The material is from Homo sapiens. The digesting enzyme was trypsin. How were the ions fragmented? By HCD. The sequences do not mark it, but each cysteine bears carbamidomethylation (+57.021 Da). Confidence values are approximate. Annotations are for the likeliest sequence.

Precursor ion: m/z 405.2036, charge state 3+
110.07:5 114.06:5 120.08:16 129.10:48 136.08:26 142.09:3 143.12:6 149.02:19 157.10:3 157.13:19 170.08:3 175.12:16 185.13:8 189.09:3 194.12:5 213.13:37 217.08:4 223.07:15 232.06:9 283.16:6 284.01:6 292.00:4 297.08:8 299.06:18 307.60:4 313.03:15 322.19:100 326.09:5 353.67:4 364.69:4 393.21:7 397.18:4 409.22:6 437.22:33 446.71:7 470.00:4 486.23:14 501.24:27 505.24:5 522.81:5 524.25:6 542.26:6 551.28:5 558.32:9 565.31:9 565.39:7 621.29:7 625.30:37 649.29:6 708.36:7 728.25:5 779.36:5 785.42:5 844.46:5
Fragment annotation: 114.06 is b1, 120.08 is immonium F, 136.08 is immonium Y, 175.12 is y1, 185.13 is a2, 189.09 is SE-CO internal, 213.13 is b2, 217.08 is SE internal, 283.16 is y4(2+), 322.19 is y2, 393.21 is y6(2+), 437.22 is y3, 446.71 is b8(2+), 486.23 is b5, 501.24 is y8(2+), 542.26 is y9-NH3(2+), 565.31 is y4, 621.29 is a6, 649.29 is b6
Best match: [Acetyl]-AVSEGYKDFR (0.99)
PTMs: acetylation on the N-terminus
Formula: C54H80N14O18
Intensity explained: 52%
Bonds covered: 8 of 9